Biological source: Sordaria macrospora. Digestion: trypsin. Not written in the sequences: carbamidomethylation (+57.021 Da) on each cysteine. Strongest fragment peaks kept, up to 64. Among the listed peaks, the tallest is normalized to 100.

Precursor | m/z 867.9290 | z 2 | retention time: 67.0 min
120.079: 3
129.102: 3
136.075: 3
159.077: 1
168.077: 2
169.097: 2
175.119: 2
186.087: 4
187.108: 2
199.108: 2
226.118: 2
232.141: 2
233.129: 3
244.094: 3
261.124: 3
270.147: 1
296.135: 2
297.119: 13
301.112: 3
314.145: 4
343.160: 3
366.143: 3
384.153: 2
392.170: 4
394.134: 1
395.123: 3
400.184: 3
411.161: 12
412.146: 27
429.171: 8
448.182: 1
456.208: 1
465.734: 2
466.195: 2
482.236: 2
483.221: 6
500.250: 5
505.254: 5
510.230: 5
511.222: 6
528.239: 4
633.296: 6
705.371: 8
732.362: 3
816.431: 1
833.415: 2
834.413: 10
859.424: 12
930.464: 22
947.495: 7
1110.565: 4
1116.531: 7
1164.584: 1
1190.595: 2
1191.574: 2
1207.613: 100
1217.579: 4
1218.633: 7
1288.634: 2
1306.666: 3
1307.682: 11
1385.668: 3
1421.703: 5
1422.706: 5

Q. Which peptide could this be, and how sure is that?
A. QGQDVPYLETVICGR
Probability: 0.99

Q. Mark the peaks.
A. 136.075 (Y immonium); 168.077 (b2-H2O); 175.119 (y1); 186.087 (b2); 232.141 (y2); 233.129 (PY-CO internal); 244.094 (QD internal); 261.124 (PY internal); 296.135 (b3-H2O); 297.119 (b3-NH3); 301.112 (GQD internal); 314.145 (b3); 343.160 (QDV internal); 392.170 (y3); 400.184 (GQDV internal); 411.161 (b4-H2O); 412.146 (b4-NH3); 429.171 (b4); 465.734 (y8-NH3^2); 505.254 (y4); 510.230 (b5-H2O); 528.239 (b5); 705.371 (y6); 834.413 (y7); 930.464 (y8-NH3); 947.495 (y8); 1110.565 (y9); 1190.595 (y10-NH3); 1207.613 (y10); 1306.666 (y11); 1421.703 (y12); 1422.706 (y12 iso1)

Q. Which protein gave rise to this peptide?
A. Ran GTPase activating protein 1 (SMACR_02927, A0A8S8ZUX9), residues 161 to 175.